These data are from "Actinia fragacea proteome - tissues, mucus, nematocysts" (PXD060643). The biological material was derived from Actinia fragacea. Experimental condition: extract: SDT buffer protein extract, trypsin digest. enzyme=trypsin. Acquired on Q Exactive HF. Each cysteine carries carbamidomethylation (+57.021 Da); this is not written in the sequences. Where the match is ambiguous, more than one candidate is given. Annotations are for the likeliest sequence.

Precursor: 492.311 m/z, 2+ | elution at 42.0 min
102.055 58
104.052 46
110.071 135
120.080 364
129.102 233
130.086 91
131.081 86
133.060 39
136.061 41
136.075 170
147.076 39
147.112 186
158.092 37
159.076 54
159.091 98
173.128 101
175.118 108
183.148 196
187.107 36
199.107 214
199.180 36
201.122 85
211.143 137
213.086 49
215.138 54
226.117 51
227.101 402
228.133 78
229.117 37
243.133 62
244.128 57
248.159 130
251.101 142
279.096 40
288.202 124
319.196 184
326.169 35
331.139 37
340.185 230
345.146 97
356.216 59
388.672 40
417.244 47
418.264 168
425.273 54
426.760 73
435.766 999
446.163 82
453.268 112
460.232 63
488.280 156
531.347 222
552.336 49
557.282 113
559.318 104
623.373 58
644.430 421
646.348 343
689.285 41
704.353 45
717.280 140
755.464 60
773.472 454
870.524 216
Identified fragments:
- y1 +K, 147.112
- y2 +T, 248.159
- y3 +A, 319.196
- y4 +V, 418.264
- y5 +I, 531.347
- y6 +I, 644.430
- y7 +E, 773.472
- y8 +P, 870.524
- y8^2, 435.766
- b2 +LP, 211.143
- b3 +E, 340.185
- b4 +I, 453.268
- y1-H2O, 129.102
- y1-NH3, 130.086
- y4-NH3^2, 201.122
- y7-H2O, 755.464
- y8-H2O^2, 426.760
- a2, 183.148
- a4, 425.273
- PE-CO internal, 199.107
- EI-CO internal, 215.138
- PE internal, 227.101
- EI internal, 243.133
- EII internal, 356.216
- PEIIV internal, 552.336
- PEIIVA internal, 623.373
- imm E, 102.055
Interpretation: LPEIIVATK (high, 99%)
Modifications: none; Molecular formula: C46H82N10O13; Theoretical neutral mass: 982.6063 Da; Bonds covered: 8 of 8; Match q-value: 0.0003; Source protein: D-lactate dehydrogenase (cytochrome) (LOC116286728, A0A6P8GY31); Residues: 249-257; Precursor neutral mass: 982.607 Da; Order not shown by the fragments: none